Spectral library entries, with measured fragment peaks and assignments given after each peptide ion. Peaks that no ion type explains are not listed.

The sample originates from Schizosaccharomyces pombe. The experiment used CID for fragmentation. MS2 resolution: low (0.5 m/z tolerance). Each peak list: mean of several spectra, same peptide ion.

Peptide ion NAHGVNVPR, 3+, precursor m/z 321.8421
175.1 ... 87 = y1
272.2 ... 999 = y2
305.2 ... 288 = b3-H2O
315.9 ... 158 = precursor-H2O+++
346.8 ... 267 = b7++
371.3 ... 134 = y3
425.3 ... 140 = y8++
479.2 ... 80 = b5
485.3 ... 178 = y4
486.3 ... 31 = y4 M+1
593.3 ... 114 = b6
Confidence in the match: 0.99

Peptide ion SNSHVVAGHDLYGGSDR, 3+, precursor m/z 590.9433
434.1 ... 110 = y4
445.2 ... 166 = b9++
491.2 ... 651 = y5
492.3 ... 144 = y5 M+1
502.9 ... 999 = b10++
539.0 ... 137 = y10++
559.3 ... 637 = b11++
623.9 ... 289 = y12++
624.3 ... 279 = b6
640.7 ... 374 = b12++
654.3 ... 764 = y6
655.3 ... 190 = y6 M+1
669.3 ... 122 = b13++
673.4 ... 185 = y13++
741.8 ... 94 = y14++ or b15++
752.4 ... 97 = b8
767.3 ... 260 = y7
768.3 ... 92 = y7 M+1
785.6 ... 188 = y15++
799.0 ... 135 = b16++
882.4 ... 247 = y8
883.4 ... 138 = y8 M+1
Confidence in the match: 0.99

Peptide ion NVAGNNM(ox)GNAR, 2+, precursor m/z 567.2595
186.1 ... 193 = a2
214.1 ... 173 = b2
246.3 ... 149 = y2
285.2 ... 174 = b3
325.1 ... 92 = b4-NH3
417.1 ... 165 = y4
439.3 ... 53 = b5-NH3
456.2 ... 55 = b5
460.8 ... 999 = y9++
510.4 ... 91 = y10++
558.5 ... 867 = precursor-H2O++
678.3 ... 169 = y6
700.2 ... 58 = b7-NH3
849.3 ... 539 = y8
850.4 ... 257 = y8 M+1
870.5 ... 46 = b9-H2O
920.4 ... 879 = y9
921.3 ... 218 = y9 M+1
959.5 ... 64 = b10
Confidence in the match: 0.99